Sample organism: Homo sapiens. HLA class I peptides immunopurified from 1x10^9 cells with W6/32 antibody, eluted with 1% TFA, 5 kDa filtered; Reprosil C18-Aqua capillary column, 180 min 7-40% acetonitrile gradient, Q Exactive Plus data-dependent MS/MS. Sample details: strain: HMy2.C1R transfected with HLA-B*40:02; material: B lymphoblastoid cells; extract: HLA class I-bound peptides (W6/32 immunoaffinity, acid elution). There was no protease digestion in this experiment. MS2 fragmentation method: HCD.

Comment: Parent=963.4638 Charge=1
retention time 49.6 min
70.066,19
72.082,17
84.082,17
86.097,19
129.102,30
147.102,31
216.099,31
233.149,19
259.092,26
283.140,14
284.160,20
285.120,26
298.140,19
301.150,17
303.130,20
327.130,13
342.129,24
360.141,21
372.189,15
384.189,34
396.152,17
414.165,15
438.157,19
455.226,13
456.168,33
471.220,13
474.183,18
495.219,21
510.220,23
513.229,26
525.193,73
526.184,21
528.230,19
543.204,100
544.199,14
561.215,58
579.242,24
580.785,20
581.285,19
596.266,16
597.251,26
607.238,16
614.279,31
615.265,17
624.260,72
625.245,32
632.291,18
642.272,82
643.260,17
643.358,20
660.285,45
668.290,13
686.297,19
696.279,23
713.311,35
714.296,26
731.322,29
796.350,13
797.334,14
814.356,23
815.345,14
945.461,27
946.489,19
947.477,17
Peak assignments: 543.204 b5-H2O, 642.272 b6-H2O, 561.215 b5, 660.285 b6, 713.311 b7-H2O, 456.168 b4-H2O, 731.322 b7, 259.092 b2, 285.120 int(TNS-H2O), 714.296 b7-NH3, 814.356 b8-H2O, 360.141 b3, 303.130 int(TNS), 233.149 y2, 86.097 L/I immonium, 632.291 a6, 474.183 b4, 643.260 b6-NH3, 72.082 V immonium, 301.150 int(NSV), 372.189 int(NSVA), 815.345 b8-NH3, 283.140 int(NSV-H2O)
Peptide: EETNSVATL
Est. probability: 99%
Modifications: none
Molecular formula: C39H66N10O18
Precursor error: +0.9 ppm
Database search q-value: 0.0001
From protein: TLR adapter interacting with SLC15A4 on the lysosome (TASL, Q9HAI6)
Residues: 33-41
Species: Homo sapiens
Precursor neutral mass: 962.457 Da
Order not fixed by the main ion series: T8-L9